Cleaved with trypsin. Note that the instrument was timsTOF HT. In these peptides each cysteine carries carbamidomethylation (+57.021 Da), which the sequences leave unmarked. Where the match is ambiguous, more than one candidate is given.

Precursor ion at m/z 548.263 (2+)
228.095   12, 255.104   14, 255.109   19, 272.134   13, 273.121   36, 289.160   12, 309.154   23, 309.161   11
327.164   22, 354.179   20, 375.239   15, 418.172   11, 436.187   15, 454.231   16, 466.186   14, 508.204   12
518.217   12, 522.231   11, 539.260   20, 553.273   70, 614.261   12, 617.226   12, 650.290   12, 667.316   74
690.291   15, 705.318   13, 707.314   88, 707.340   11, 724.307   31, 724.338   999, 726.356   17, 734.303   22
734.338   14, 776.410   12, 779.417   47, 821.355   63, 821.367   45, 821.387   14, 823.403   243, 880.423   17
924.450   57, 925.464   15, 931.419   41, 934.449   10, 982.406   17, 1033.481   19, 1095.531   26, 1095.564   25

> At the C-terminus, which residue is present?
Arginine (R).

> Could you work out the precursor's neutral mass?
Using (m/z − 1.00728) × 2, the mass is 1094.511 Da.

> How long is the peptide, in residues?
Its length is 10 residues.

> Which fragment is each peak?
289.160 = y2+ +NR | 553.273 = y4+ +YT | 667.316 = y5+ +N | 724.338 = y6+ +G | 823.403 = y7+ +V | 924.450 = y8+ +T | 273.121 = b3+ +GNT | 272.134 = y2-NH3+ | 650.290 = y5-NH3+ | 707.314 = y6-NH3+ | 255.109 = b3-H2O+ | 354.179 = b4-H2O+ | 539.260 = p-H2O++

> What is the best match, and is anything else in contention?
1. GNTVGNYTNR, firm, 99%

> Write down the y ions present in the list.
y2, y4, y5, y6, y7 and y8.

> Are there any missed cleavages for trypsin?
None present.

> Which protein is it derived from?
T9SS C-terminal target domain-containing protein (D1632_11970, A0A3M7L6I6), residues 260 to 269.